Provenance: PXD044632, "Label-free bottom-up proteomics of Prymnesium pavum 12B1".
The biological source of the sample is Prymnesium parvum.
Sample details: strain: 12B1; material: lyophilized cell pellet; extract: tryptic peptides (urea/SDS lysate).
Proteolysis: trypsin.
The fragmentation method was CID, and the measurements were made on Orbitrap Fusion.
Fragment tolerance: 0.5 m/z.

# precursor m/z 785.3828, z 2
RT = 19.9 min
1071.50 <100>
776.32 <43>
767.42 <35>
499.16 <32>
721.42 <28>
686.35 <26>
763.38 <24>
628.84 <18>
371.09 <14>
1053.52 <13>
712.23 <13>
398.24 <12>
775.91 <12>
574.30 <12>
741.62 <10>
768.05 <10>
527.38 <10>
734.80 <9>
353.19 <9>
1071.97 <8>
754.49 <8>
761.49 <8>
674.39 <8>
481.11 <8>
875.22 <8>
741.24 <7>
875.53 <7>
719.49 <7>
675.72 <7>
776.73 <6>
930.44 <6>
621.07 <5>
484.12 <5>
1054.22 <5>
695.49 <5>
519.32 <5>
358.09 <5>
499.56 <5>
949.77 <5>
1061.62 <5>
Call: TPDGKPVNSFGHGEK
ID confidence: 99%
Modified residues: none
Chemical formula: C68H104N20O23
Backbone bonds with an ion: 9 of 14
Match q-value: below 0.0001
Measured neutral mass: 1568.751 Da
Peak labels:
1071.50 <100> y10
776.32 <43> parent-H2O²⁺
767.42 <35> unassigned
499.16 <32> b5
721.42 <28> unassigned
686.35 <26> y13²⁺
763.38 <24> unassigned
628.84 <18> y12²⁺
371.09 <14> b4
1053.52 <13> y10-H2O
712.23 <13> unassigned
398.24 <12> unassigned
775.91 <12> unassigned
574.30 <12> unassigned
741.62 <10> unassigned
768.05 <10> unassigned
527.38 <10> y5
734.80 <9> y14²⁺
353.19 <9> b4-H2O
1071.97 <8> unassigned
754.49 <8> unassigned
761.49 <8> y7
674.39 <8> y6
481.11 <8> b5-H2O
875.22 <8> unassigned
741.24 <7> unassigned
875.53 <7> y8
719.49 <7> unassigned
675.72 <7> unassigned
776.73 <6> unassigned
930.44 <6> unassigned
621.07 <5> unassigned
484.12 <5> unassigned
1054.22 <5> unassigned
695.49 <5> b7
519.32 <5> unassigned
358.09 <5> unassigned
499.56 <5> unassigned
949.77 <5> unassigned
1061.62 <5> unassigned